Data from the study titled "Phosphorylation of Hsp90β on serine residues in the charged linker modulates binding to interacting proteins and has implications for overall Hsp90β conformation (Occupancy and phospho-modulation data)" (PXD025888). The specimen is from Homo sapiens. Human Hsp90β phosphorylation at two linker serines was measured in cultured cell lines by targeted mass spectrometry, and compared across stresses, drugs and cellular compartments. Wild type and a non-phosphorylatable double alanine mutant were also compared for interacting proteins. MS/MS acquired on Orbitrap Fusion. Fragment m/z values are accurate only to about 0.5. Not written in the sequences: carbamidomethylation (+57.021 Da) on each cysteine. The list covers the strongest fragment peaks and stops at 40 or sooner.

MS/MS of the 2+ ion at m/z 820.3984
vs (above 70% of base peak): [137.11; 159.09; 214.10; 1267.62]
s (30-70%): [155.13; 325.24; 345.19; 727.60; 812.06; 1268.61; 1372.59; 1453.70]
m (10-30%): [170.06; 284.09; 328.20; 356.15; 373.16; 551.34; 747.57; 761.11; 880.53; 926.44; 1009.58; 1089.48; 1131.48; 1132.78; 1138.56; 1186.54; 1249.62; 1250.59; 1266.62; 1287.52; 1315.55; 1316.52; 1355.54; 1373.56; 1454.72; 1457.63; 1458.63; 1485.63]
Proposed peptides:
  WWEEER(+10)YPEGIK(+8)	99%
Molecular formula: C64[13C]12H104N12[15N]6O22; Precursor error: +1.5 ppm; Explained intensity: 70%; Organism: Homo sapiens
Fragment matches: 137.11 -> y1-H2O | 155.13 -> y1 | 325.24 -> y3 | 345.19 -> a2 | 356.15 -> b2-NH3 | 373.16 -> b2 | 551.34 -> y5 | 727.60 -> y11++ | 880.53 -> y7 | 926.44 -> b6 | 1009.58 -> y8 | 1089.48 -> b7 | 1138.56 -> y9 | 1186.54 -> b8 | 1249.62 -> y10-H2O | 1267.62 -> y10 | 1268.61 -> y10 isotope | 1287.52 -> a9 | 1315.55 -> b9 | 1316.52 -> b9 isotope | 1355.54 -> b10-NH3 | 1372.59 -> b10 | 1373.56 -> b10 isotope | 1453.70 -> y11 | 1454.72 -> y11 isotope | 1457.63 -> a11 | 1485.63 -> b11